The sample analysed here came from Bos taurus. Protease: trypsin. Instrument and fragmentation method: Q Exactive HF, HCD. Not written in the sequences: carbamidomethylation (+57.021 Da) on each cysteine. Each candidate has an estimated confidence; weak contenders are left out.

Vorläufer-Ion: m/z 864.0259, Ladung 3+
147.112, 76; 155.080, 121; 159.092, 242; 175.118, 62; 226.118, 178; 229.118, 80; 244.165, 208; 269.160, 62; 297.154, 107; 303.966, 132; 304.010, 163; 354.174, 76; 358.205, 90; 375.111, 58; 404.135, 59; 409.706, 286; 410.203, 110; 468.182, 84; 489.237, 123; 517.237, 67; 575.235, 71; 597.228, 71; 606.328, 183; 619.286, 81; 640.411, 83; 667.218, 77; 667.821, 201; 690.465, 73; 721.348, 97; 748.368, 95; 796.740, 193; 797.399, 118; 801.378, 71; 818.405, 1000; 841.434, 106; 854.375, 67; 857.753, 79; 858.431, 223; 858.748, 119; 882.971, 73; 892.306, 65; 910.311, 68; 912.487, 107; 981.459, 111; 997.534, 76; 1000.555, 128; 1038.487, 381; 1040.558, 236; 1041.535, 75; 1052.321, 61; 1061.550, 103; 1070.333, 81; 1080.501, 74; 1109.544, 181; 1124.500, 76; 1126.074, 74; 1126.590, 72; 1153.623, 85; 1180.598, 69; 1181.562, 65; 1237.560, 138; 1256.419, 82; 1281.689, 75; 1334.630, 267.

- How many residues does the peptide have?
  23 residues in total.

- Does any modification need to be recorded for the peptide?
  Modifications to report: none.

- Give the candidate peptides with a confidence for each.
  DGSDYEGWCWPGAAGYPDFTNPK [very strong, 99%]

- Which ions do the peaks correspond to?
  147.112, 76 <y1+>; 155.080, 121 <int(PG)>; 159.092, 242 <imm(W)>; 175.118, 62 <unknown>; 226.118, 178 <int(PGA)>; 229.118, 80 <unknown>; 244.165, 208 <y2+>; 269.160, 62 <unknown>; 297.154, 107 <int(PGAA)>; 303.966, 132 <unknown>; 304.010, 163 <unknown>; 354.174, 76 <int(PGAAG)>; 358.205, 90 <y3+>; 375.111, 58 <b4+>; 404.135, 59 <int(GWC)>; 409.706, 286 <y7++>; 410.203, 110 <unknown>; 468.182, 84 <unknown>; 489.237, 123 <unknown>; 517.237, 67 <int(PGAAGY)>; 575.235, 71 <unknown>; 597.228, 71 <unknown>; 606.328, 183 <y5+>; 619.286, 81 <y12++>; 640.411, 83 <unknown>; 667.218, 77 <b6+>; 667.821, 201 <y13++>; 690.465, 73 <unknown>; 721.348, 97 <y6+>; 748.368, 95 <unknown>; 796.740, 193 <unknown>; 797.399, 118 <unknown>; 801.378, 71 <y7-NH3+>; 818.405, 1000 <y7+>; 841.434, 106 <unknown>; 854.375, 67 <unknown>; 857.753, 79 <unknown>; 858.431, 223 <unknown>; 858.748, 119 <unknown>; 882.971, 73 <unknown>; 892.306, 65 <b8-H2O+>; 910.311, 68 <b8+>; 912.487, 107 <unknown>; 981.459, 111 <y8+>; 997.534, 76 <unknown>; 1000.555, 128 <unknown>; 1038.487, 381 <y9+>; 1040.558, 236 <unknown>; 1041.535, 75 <unknown>; 1052.321, 61 <b9-H2O+>; 1061.550, 103 <unknown>; 1070.333, 81 <b9+>; 1080.501, 74 <unknown>; 1109.544, 181 <y10+>; 1124.500, 76 <unknown>; 1126.074, 74 <unknown>; 1126.590, 72 <unknown>; 1153.623, 85 <unknown>; 1180.598, 69 <unknown>; 1181.562, 65 <unknown>; 1237.560, 138 <y12+>; 1256.419, 82 <b10+>; 1281.689, 75 <unknown>; 1334.630, 267 <y13+>.
Probably co-isolated: SNHEEEVADLLAQIQASHITVER (3+), giving y1+ 175.118, b4+ 468.182, b5+ 597.228, y8+ 912.487, y10+ 1153.623, y11+ 1281.689